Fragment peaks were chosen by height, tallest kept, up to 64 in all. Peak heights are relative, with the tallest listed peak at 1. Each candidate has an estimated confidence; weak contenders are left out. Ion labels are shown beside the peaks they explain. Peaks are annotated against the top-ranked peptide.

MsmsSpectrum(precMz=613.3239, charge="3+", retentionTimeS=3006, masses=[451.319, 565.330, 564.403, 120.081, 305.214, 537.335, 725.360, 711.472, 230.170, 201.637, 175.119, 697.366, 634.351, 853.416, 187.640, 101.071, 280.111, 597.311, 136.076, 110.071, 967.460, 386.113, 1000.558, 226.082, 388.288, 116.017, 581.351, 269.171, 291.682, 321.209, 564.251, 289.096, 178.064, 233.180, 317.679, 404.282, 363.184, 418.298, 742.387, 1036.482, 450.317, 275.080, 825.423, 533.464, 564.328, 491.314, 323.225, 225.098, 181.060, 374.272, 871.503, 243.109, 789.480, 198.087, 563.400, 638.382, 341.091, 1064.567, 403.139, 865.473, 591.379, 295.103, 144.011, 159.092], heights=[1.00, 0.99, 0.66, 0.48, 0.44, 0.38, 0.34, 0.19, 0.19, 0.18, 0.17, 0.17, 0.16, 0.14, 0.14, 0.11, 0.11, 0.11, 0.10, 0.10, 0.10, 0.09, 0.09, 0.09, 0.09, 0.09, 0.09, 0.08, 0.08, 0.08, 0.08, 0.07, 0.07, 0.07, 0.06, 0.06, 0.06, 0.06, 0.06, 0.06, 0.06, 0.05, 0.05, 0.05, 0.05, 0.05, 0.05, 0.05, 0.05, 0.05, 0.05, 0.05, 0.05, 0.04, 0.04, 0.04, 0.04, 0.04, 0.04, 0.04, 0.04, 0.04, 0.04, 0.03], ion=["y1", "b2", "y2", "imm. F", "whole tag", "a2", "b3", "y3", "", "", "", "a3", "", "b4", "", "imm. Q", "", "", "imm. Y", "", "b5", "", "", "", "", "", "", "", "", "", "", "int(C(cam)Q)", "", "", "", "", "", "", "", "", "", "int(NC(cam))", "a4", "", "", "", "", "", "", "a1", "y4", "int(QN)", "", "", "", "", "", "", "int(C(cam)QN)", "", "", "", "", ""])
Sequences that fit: {"(tmtpro)-PYC(cam)QNC(cam)FLK(tmtpro)": "99%"}
Modifications: a TMTpro tag on the N-terminus, carbamidomethylation on C3, carbamidomethylation on C6 and a TMTpro tag on K9 | Formula: C70[13C]14H130N16[15N]4O21S2 | Precursor mass error: -0.7 ppm | Matched intensity: 62% | Order not fixed by the main ion series: P1-Y2

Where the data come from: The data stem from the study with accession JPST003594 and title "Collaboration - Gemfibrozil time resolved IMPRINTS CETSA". The sample under study is from Homo sapiens. Experimental condition: strain: PC3; fraction: 17. The proteins were cleaved with trypsin. Setup: Q Exactive, HCD.